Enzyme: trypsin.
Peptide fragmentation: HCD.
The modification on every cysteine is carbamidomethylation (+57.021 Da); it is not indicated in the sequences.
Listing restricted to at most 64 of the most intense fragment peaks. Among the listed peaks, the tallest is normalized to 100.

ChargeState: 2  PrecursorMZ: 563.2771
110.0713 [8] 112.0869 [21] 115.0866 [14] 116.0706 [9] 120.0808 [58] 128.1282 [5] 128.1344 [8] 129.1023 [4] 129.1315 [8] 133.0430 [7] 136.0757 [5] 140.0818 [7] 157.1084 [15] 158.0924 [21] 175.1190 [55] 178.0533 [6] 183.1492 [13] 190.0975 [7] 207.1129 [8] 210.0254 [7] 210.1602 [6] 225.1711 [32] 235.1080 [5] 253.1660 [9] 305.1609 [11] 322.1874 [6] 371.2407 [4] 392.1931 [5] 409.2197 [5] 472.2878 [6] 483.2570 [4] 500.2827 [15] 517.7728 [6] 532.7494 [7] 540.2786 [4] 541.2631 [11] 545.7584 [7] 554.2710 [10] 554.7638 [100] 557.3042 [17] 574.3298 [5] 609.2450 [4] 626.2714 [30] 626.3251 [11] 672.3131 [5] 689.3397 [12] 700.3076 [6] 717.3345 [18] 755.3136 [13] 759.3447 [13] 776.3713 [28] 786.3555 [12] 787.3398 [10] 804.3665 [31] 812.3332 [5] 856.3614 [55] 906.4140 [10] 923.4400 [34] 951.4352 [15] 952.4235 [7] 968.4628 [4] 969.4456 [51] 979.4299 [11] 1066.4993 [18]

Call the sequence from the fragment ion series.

Precursor m/z = 563.2771, charge = 2+, neutral mass = 1124.540 Da.

y series (read from the C-terminus; start 19.018, water plus a proton):
y1 175.1190: +156.1012 = R
y2 322.1874: +147.0684 = F
y3 409.2197: +87.0323 = S
y5 626.2714: +217.0517 = maybe C(+57.02) + G; order not shown
y6 755.3136: +129.0422 = E
y7 856.3614: +101.0478 = T
y8 969.4456: +113.0842 = L/I
Remaining mass between the last y ion and MH+: 156.10 = R

In the b series, reading runs from the N-terminus and begins at a proton (1.007):
b 371.2407: +370.2334 = a gap, left open
b 500.2827: +129.0420 = E
b 557.3042: +57.0215 = G
b 717.3345: +160.0303 = C(+57.02)
b 804.3665: +87.0320 = S
b 951.4352: +147.0687 = F
Mass difference, last b ion to MH+ minus H2O: 156.10 = R

RLTEGCSFR is the matched peptide, and its calculated mass is 1124.540 Da. The ladders do not distinguish L from I.

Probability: 99%
Labelled peaks:
112.0869	immonium R-17
120.0808	immonium F
133.0430	immonium C(cam)
157.1084	y1-18
158.0924	y1-17
175.1190	y1
207.1129	internal SF-28
235.1080	internal SF
253.1660	b2-17
305.1609	y2-17
322.1874	y2
371.2407	b3
392.1931	y3-17
409.2197	y3
472.2878	a4
483.2570	b4-17
500.2827	b4
540.2786	b5-17
554.2710	p-18(2+)
554.7638	p-17(2+)
557.3042	b5
609.2450	y5-17
626.2714	y5
689.3397	a6
700.3076	b6-17
717.3345	b6
755.3136	y6
776.3713	a7
786.3555	b7-18
787.3398	b7-17
804.3665	b7
856.3614	y7
923.4400	a8
951.4352	b8
952.4235	y8-17
969.4456	y8